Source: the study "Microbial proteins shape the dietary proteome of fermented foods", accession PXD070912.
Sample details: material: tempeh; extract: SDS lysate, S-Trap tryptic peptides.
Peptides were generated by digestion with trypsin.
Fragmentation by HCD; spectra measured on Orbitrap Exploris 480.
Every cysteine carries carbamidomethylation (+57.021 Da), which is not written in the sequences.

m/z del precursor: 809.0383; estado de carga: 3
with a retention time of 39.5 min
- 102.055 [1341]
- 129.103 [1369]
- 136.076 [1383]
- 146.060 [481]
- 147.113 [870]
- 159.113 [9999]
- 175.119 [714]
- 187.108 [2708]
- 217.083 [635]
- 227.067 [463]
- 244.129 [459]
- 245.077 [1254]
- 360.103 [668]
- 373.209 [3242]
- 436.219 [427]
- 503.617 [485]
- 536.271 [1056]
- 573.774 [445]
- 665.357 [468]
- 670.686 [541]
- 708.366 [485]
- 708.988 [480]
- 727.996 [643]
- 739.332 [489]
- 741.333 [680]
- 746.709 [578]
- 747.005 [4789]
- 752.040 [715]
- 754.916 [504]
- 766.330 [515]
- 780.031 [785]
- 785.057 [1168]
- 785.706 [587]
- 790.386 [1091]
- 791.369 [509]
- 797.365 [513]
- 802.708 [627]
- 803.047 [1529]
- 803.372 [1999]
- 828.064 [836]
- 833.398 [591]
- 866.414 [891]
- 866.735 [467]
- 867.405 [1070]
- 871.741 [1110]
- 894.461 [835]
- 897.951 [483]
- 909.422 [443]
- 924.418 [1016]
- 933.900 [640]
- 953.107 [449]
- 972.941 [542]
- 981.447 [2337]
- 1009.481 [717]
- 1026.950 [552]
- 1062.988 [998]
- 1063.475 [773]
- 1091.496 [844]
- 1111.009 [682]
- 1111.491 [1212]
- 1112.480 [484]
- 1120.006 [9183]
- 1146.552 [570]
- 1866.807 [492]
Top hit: SVGGYNDDTNKQHDTTGVYPEK (0.99)
Mods: none
Elemental formula: C102H153N29O40
Precursor mass error: +4.2 ppm
Share of listed intensity explained: 70%
Precursor neutral mass: 2424.093 Da
Residues the ladder does not order: D7-Q12, T15-V18, P20-E21
Peak identities: a2 = 159.113; y20^2 = 1120.006; y20^3 = 747.005; y3 = 373.209; b2 = 187.108; y17^2 = 981.447; p-NH3^3 = 803.372; p-H2O^3 = 803.047; imm(Y) = 136.076; y1-H2O = 129.103; imm(E) = 102.055; y20-NH3^2 = 1111.491; y4 = 536.271; y16^2 = 924.418; y18^2 = 1062.988; y1 = 147.113; y19^2 = 1091.496; y8 = 894.461; y21^3 = 780.031; y9 = 1009.481; y20-H2O^2 = 1111.009; y19^3 = 727.996; DT internal = 217.083; y10 = 1146.552; b19^2 = 1026.950; y17-NH3^2 = 972.941; b14^2 = 766.330; b3 = 244.129; y10^2 = 573.774